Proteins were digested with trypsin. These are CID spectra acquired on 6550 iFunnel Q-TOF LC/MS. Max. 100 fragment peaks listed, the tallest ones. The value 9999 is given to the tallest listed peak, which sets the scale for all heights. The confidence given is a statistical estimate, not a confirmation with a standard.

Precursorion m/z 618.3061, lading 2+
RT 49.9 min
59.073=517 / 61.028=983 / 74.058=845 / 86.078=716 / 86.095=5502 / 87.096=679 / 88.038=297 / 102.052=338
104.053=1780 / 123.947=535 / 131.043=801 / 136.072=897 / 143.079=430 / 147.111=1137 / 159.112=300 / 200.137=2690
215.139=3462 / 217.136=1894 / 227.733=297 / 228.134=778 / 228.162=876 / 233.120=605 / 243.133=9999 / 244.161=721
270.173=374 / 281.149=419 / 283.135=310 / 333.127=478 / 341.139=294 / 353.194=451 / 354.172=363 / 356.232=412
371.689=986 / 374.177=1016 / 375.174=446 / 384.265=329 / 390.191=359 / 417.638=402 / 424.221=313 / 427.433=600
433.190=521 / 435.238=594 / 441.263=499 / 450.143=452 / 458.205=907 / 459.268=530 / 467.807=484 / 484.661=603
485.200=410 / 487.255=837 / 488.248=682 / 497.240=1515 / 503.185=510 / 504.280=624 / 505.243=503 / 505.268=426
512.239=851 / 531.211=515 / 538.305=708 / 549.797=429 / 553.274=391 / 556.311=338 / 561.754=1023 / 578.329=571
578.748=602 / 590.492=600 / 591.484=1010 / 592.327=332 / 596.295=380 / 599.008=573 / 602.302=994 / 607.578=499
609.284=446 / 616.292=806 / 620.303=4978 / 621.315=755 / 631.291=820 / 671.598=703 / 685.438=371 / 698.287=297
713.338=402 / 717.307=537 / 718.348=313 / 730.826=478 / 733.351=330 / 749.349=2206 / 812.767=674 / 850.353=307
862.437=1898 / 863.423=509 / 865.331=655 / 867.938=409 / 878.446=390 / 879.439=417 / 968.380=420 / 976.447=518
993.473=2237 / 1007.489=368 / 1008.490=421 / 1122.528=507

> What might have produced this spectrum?
- LEMLEPCSSVK (confidence 98%)

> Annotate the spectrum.
b2 243.133; imm(L/I) 86.095; y6 620.303; a2 215.139; y9 993.473; y7 749.349; y8 862.437; imm(M) 104.053; y9^2 497.240; y1 147.111; y10^2 561.754; b3 374.177; y6-H2O 602.302; b4 487.255; b5 616.292; y9-NH3 976.447; y10 1122.528; y5-H2O 505.243; y7^2 375.174

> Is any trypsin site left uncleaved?
Missed cleavages: none.